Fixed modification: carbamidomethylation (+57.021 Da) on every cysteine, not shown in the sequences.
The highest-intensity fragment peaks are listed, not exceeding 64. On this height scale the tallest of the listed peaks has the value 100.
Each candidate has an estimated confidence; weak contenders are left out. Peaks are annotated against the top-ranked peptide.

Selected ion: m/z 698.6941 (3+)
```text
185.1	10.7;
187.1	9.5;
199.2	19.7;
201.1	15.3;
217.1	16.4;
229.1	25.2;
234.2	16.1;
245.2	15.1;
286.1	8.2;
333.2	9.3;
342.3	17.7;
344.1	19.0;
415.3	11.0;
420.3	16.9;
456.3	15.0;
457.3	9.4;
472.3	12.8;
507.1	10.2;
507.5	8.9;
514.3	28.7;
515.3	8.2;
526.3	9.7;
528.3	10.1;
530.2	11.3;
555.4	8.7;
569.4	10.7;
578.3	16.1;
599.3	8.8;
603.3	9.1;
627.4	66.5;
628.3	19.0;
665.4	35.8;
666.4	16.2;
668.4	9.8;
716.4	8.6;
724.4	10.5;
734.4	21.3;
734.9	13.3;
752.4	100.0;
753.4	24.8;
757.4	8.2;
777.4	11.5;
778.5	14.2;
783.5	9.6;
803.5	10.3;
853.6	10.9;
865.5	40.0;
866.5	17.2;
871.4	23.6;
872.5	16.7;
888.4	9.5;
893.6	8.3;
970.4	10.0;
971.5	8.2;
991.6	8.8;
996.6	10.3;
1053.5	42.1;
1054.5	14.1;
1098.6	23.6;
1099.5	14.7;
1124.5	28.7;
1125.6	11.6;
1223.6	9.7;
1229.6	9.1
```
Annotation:
234.2 → y_2 +SK
420.3 → y_4 +SV
578.3 → y_6 +AS
665.4 → y_7 +S
752.4 → y_8 +S
865.5 → y_9 +L
996.6 → y_10 +M
1053.5 → y_11 +G
1124.5 → y_12 +A
1223.6 → y_13 +V
286.1 → b_3 +IGD
514.3 → b_5 +PM
627.4 → b_6 +I
724.4 → b_7 +P
871.4 → b_8 +F
1098.6 → b_11 +VAG
1229.6 → b_12 +M
217.1 → y_2-NH3
599.3 → a_6
333.2 → y_3 or y_7 2+
734.4 → y_15 2+ or y_8-H2O
515.3 → b_5 isotope
628.3 → b_6 isotope
666.4 → y_7 isotope
753.4 → y_8 isotope
866.5 → y_9 isotope
872.5 → b_8 isotope
1054.5 → y_11 isotope
1099.5 → b_11 isotope
1125.6 → y_12 isotope
Sequence: IGDPMIPFVAGMLSSASSVSK (prob. 99%)
Chemical formula: C92H152N22O29S2 | Monoisotopic mass: 2093.0537 Da | Mass error: +3.2 ppm | Intensity explained: 63% | Bond coverage: 14 of 20 | From protein: UPF0284 protein Nmar_0322 (Nmar_0322, A9A434) | Location: 219-239 | Order taken from the database: I1-D3, P4-M5, A16-S17, S18-V19, S20-K21

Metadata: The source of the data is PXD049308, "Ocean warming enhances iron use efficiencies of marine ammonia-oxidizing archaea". The sample material stems from Nitrosopumilus maritimus SCM1. Sample conditions: strain: SCM1; material: whole cells; medium: trace metal clean medium with 1 mM ammonia. The sample was digested using trypsin. Run on Orbitrap Fusion. Fragment m/z values are accurate only to about 0.5.